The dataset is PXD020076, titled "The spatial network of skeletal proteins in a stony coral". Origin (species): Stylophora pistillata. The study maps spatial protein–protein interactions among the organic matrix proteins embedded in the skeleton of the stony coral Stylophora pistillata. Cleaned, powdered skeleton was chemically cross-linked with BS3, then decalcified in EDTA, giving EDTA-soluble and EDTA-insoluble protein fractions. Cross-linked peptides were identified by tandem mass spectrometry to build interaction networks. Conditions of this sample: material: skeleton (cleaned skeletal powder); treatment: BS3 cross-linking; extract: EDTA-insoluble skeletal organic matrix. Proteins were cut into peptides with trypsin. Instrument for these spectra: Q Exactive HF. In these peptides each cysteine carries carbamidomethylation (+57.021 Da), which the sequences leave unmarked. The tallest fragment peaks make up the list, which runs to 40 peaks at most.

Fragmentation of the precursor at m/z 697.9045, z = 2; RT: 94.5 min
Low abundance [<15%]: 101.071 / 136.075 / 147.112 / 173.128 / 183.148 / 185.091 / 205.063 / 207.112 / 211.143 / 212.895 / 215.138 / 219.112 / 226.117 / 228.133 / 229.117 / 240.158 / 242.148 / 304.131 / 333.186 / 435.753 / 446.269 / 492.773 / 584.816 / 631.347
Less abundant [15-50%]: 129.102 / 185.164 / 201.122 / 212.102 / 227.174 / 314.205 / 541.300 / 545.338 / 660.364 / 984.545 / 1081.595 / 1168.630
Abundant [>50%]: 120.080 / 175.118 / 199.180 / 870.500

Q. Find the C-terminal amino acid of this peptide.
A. R, arginine.

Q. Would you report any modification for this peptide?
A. None to report.

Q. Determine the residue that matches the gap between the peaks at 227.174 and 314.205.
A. gap=87.031; residue=serine (S); residue mass=87.032

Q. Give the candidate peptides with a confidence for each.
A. IISPNPLDVISAR (confidence 0.99)

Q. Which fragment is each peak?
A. 175.12 -> y1; 333.19 -> y3; 446.27 -> y4; 545.34 -> y5; 660.36 -> y6; 870.50 -> y8; 435.75 -> y8++; 984.55 -> y9; 492.77 -> y9++; 1081.60 -> y10; 541.30 -> y10++; 1168.63 -> y11; 584.82 -> y11++; 227.17 -> b2; 314.21 -> b3; 199.18 -> a2; 173.13 -> int IS-CO; 183.15 -> int PL-CO; 185.09 -> int SP; 201.12 -> int IS; 211.14 -> int PL; 212.10 -> int PN; 229.12 -> int LD